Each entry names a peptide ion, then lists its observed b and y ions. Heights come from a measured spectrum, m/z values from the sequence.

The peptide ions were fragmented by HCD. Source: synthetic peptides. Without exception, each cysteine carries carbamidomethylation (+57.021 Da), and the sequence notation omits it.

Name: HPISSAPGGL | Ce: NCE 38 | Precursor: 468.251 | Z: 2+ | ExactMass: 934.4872
MZ & int & label \\
132.10 & 83 & y1 \\
189.12 & 45 & y2 \\
235.12 & 100 & b2 \\
246.14 & 13 & y3 \\
297.16 & 2 & b6++ \\
343.20 & 76 & y4 \\
348.20 & 14 & b3 \\
414.23 & 1 & y5 \\
435.24 & 8 & b4 \\
522.27 & 17 & b5 \\
593.30 & 62 & b6 \\
701.38 & 6 & y8 \\
747.38 & 4 & b8 \\
804.40 & 8 & b9 \\
$$$$

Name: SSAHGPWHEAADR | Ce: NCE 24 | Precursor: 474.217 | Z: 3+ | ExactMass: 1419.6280
MZ & int & label \\
175.07 & 12 & b2 \\
175.12 & 30 & y1 \\
290.15 & 19 & y2 \\
349.66 & 40 & y6++ \\
361.18 & 15 & y3 \\
383.17 & 22 & b4 \\
430.69 & 48 & b8++ \\
432.22 & 50 & y4 \\
442.70 & 7 & y7++ \\
491.23 & 15 & y8++ \\
495.21 & 38 & b9++ \\
519.74 & 100 & y9++ \\
561.26 & 93 & y5 \\
588.27 & 62 & y10++ \\
623.79 & 27 & y11++ \\
698.32 & 21 & y6 \\
723.32 & 10 & b7 \\
$$$$

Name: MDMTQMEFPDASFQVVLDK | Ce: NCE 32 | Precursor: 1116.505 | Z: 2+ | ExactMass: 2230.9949
MZ & int & label \\
147.11 & 8 & y1 \\
247.07 & 39 & b2 \\
262.14 & 19 & y2 \\
375.22 & 22 & y3 \\
378.12 & 21 & b3 \\
474.29 & 27 & y4 \\
479.16 & 15 & b4 \\
561.30 & 6 & y10++ \\
573.36 & 16 & y5 \\
607.22 & 18 & b5 \\
609.82 & 3 & y11++ \\
701.42 & 10 & y6 \\
738.26 & 9 & b6 \\
848.49 & 11 & y7 \\
867.30 & 7 & b7 \\
935.52 & 13 & y8 \\
1006.56 & 16 & y9 \\
1014.37 & 3 & b8 \\
1121.58 & 6 & y10 \\
1218.64 & 100 & y11 \\
1365.70 & 33 & y12 \\
1494.75 & 16 & y13 \\
1625.79 & 12 & y14 \\
1753.85 & 2 & y15 \\
1854.89 & 1 & y16 \\
$$$$

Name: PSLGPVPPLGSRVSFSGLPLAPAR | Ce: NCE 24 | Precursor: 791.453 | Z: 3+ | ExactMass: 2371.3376
MZ & int & label \\
175.12 & 1 & y1 \\
185.09 & 15 & b2 \\
298.18 & 15 & b3 \\
312.70 & 3 & y6++ \\
355.20 & 26 & b4 \\
452.25 & 2 & b5 \\
551.32 & 34 & b6 \\
624.38 & 13 & y6 \\
648.37 & 2 & b7 \\
746.42 & 1 & b15++ \\
757.93 & 4 & y15++ \\
794.49 & 2 & y8 \\
862.99 & 6 & y17++ \\
874.99 & 8 & b18++ \\
881.52 & 1 & y9 \\
911.52 & 100 & y18++ \\
961.05 & 3 & y19++ \\
1009.58 & 46 & y20++ \\
1038.09 & 39 & y21++ \\
1094.63 & 12 & y22++ \\
1138.15 & 7 & y23++ \\
$$$$

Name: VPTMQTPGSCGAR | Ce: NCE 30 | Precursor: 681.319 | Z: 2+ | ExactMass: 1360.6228
MZ & int & label \\
175.12 & 9 & y1 \\
197.13 & 12 & b2 \\
298.18 & 15 & b3 \\
303.18 & 2 & y3 \\
429.22 & 6 & b4 \\
463.21 & 2 & y4 \\
550.24 & 1 & y5 \\
557.28 & 10 & b5 \\
607.26 & 5 & y6 \\
631.78 & 77 & y12++ \\
658.32 & 10 & b6 \\
704.31 & 100 & y7 \\
805.36 & 49 & y8 \\
933.42 & 41 & y9 \\
1064.46 & 25 & y10 \\
1165.51 & 35 & y11 \\
1262.56 & 5 & y12 \\
$$$$

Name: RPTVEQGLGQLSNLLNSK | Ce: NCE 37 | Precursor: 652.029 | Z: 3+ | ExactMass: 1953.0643
MZ & int & label \\
147.11 & 7 & y1 \\
234.14 & 16 & y2 \\
254.16 & 6 & b2 \\
292.16 & 2 & b5++ \\
348.19 & 32 & y3 \\
355.21 & 3 & b3 \\
356.19 & 6 & b6++ \\
384.70 & 14 & b7++ \\
441.25 & 5 & b8++ \\
454.28 & 12 & b4 \\
461.27 & 24 & y4 \\
469.76 & 4 & b9++ \\
533.79 & 2 & b10++ \\
574.36 & 11 & y5 \\
583.32 & 24 & b5 \\
590.33 & 3 & b11++ \\
688.40 & 12 & y6 \\
711.38 & 14 & b6 \\
747.41 & 1 & b14++ \\
768.40 & 100 & b7 \\
775.43 & 40 & y7 \\
881.48 & 20 & b8 \\
888.51 & 19 & y8 \\
938.51 & 22 & b9 \\
1016.57 & 3 & y9 \\
1066.56 & 23 & b10 \\
1073.59 & 10 & y10 \\
1179.65 & 1 & b11 \\
$$$$

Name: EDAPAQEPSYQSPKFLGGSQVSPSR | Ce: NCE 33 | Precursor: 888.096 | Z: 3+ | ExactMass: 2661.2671
MZ & int & label \\
175.12 & 9 & y1 \\
245.08 & 38 & b2 \\
262.15 & 1 & y2 \\
316.11 & 10 & b3 \\
359.20 & 20 & y3 \\
413.17 & 5 & b4 \\
446.24 & 29 & y4 \\
484.20 & 3 & b5 \\
612.26 & 3 & b6 \\
631.85 & 5 & y12++ \\
673.36 & 7 & y6 \\
680.37 & 17 & y13++ \\
723.89 & 9 & y14++ \\
741.30 & 3 & b7 \\
760.39 & 8 & y7 \\
787.92 & 3 & y15++ \\
817.42 & 17 & y8 \\
869.45 & 10 & y16++ \\
874.44 & 85 & y9 \\
912.97 & 8 & y17++ \\
961.49 & 100 & y18++ \\
987.52 & 49 & y10 \\
1026.01 & 13 & y19++ \\
1090.04 & 7 & y20++ \\
1109.03 & 3 & b21++ \\
1125.56 & 13 & y21++ \\
1134.59 & 44 & y11 \\
1174.09 & 8 & y22++ \\
1262.69 & 9 & y12 \\
1359.74 & 63 & y13 \\
1446.77 & 31 & y14 \\
1574.83 & 9 & y15 \\
1737.89 & 2 & y16 \\
1921.98 & 4 & y18 \\
$$$$

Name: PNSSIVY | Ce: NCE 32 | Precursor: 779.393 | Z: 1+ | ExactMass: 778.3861
MZ & int & label \\
182.08 & 2 & y1 \\
212.10 & 83 & b2 \\
281.15 & 6 & y2 \\
299.14 & 100 & b3 \\
386.17 & 99 & b4 \\
499.25 & 44 & b5 \\
598.32 & 19 & b6 \\
$$$$

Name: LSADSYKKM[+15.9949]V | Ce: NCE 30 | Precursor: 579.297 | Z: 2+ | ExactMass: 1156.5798
MZ & int & label \\
201.12 & 42 & b2 \\
265.12 & 9 & y2 \\
387.19 & 14 & b4 \\
393.22 & 14 & y3 \\
447.24 & 12 & b8++ \\
479.24 & 55 & y8++ \\
522.76 & 100 & y9++ \\
684.37 & 11 & y5 \\
771.41 & 32 & y6 \\
886.43 & 30 & y7 \\
893.47 & 21 & b8 \\
957.47 & 34 & y8 \\
1044.50 & 20 & y9 \\
$$$$

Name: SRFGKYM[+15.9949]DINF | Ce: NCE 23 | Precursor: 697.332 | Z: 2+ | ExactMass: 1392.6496
MZ & int & label \\
166.09 & 5 & y1 \\
244.14 & 10 & b2 \\
280.13 & 27 & y2 \\
391.21 & 2 & b3 \\
393.21 & 8 & y3 \\
448.23 & 2 & b4 \\
501.23 & 22 & b8++ \\
557.77 & 77 & b9++ \\
576.33 & 15 & b5 \\
614.79 & 100 & b10++ \\
655.28 & 5 & y5 \\
739.39 & 8 & b6 \\
818.34 & 5 & y6 \\
886.42 & 8 & b7 \\
1001.45 & 18 & b8 \\
1114.54 & 25 & b9 \\
1150.52 & 5 & y9 \\
$$$$

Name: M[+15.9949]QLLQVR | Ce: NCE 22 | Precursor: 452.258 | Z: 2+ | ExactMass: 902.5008
MZ & int & label \\
175.12 & 13 & y1 \\
274.19 & 17 & y2 \\
276.10 & 53 & b2 \\
389.19 & 38 & b3 \\
402.25 & 37 & y3 \\
502.27 & 9 & b4 \\
515.33 & 91 & y4 \\
628.41 & 100 & y5 \\
630.33 & 4 & b5 \\
729.40 & 4 & b6 \\
756.47 & 14 & y6 \\
$$$$

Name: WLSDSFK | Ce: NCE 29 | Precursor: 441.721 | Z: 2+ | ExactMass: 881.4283
MZ & int & label \\
147.11 & 18 & y1 \\
294.18 & 16 & y2 \\
300.17 & 6 & b2 \\
381.21 & 29 & y3 \\
496.24 & 14 & y4 \\
583.27 & 100 & y5 \\
696.36 & 82 & y6 \\
$$$$

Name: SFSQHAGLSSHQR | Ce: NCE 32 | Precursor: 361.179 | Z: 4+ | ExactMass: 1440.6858
MZ & int & label \\
175.12 & 100 & y1 \\
220.62 & 36 & y3++ \\
235.11 & 8 & b2 \\
264.14 & 12 & y4++ \\
303.18 & 51 & y2 \\
307.65 & 20 & y5++ \\
331.51 & 28 & y9+++ \\
364.20 & 8 & y6++ \\
392.71 & 17 & y7++ \\
403.20 & 8 & y11+++ \\
428.23 & 20 & y8++ \\
440.24 & 42 & y3 \\
452.23 & 2 & y12+++ \\
496.75 & 31 & y9++ \\
527.27 & 43 & y4 \\
604.30 & 3 & y11++ \\
614.30 & 76 & y5 \\
727.38 & 8 & y6 \\
784.41 & 52 & y7 \\
855.44 & 43 & y8 \\
992.50 & 2 & y9 \\
$$$$

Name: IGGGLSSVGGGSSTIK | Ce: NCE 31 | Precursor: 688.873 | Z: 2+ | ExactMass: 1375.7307
MZ & int & label \\
147.11 & 26 & y1 \\
171.11 & 22 & b2 \\
228.13 & 10 & b3 \\
260.20 & 8 & y2 \\
285.16 & 45 & b4 \\
361.24 & 5 & y3 \\
398.24 & 8 & b5 \\
448.28 & 3 & y4 \\
485.27 & 4 & b6 \\
535.31 & 6 & y5 \\
592.33 & 8 & y6 \\
632.33 & 4 & y15++ \\
649.35 & 18 & y7 \\
706.37 & 100 & y8 \\
805.44 & 25 & y9 \\
892.47 & 39 & y10 \\
979.51 & 65 & y11 \\
1092.59 & 5 & y12 \\
1117.55 & 4 & b14 \\
1149.61 & 3 & y13 \\
1263.65 & 9 & y15 \\
$$$$